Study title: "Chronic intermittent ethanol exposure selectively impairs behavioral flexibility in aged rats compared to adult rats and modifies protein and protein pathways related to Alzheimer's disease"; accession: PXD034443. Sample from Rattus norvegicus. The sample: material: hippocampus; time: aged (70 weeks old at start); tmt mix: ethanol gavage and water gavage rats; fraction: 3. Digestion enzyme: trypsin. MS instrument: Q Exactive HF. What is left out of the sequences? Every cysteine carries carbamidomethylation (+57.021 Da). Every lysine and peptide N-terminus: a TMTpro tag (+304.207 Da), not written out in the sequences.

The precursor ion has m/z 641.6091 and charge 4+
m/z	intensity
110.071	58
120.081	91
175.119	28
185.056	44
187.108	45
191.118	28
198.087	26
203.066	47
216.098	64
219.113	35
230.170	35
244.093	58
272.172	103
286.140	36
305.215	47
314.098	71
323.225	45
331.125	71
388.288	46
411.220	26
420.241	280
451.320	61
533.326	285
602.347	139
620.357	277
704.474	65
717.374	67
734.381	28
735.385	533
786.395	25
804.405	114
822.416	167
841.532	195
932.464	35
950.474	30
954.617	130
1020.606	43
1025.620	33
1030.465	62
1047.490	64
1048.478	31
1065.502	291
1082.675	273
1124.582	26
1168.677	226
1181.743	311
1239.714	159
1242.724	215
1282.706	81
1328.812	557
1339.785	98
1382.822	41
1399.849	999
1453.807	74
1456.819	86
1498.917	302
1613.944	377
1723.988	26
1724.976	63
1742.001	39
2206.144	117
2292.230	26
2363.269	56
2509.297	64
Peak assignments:
imm(H) 110.071
imm(F) 120.081
y1 175.119
int SD-H2O 185.056
int AF-CO 191.118
int SQ-H2O 198.087
int SD 203.066
int SQ 216.098
int AF 219.113
int QD 244.093
y2 272.172
int DVA 286.140
tag ion 305.215
int DSQ 331.125
b1 420.241
b2 533.326
b3-H2O 602.347
b3 620.357
y3 704.474
b4-H2O 717.374
b4 735.385
b5-H2O 804.405
b5 822.416
y4 841.532
b6-H2O 932.464
b6 950.474
y5 954.617
b7-H2O 1047.490
b7-NH3 1048.478
b7 1065.502
y6 1082.675
y7 1181.743
y8 1328.812
y9-NH3 1382.822
y9 1399.849
y10 1498.917
y11 1613.944
y12-H2O 1723.988
y12-NH3 1724.976
y12 1742.001
b15 2292.230
Top candidate: DLSDSQDVAFVQLHKPR (high, 99%)
Modifications: only the fixed ones; Molecular formula: C101[13C]14H185N27[15N]4O34; Share of listed intensity explained: 79%; Bond coverage: 16 of 16; Observed mass: 2562.407 Da; Order not shown by the fragments: none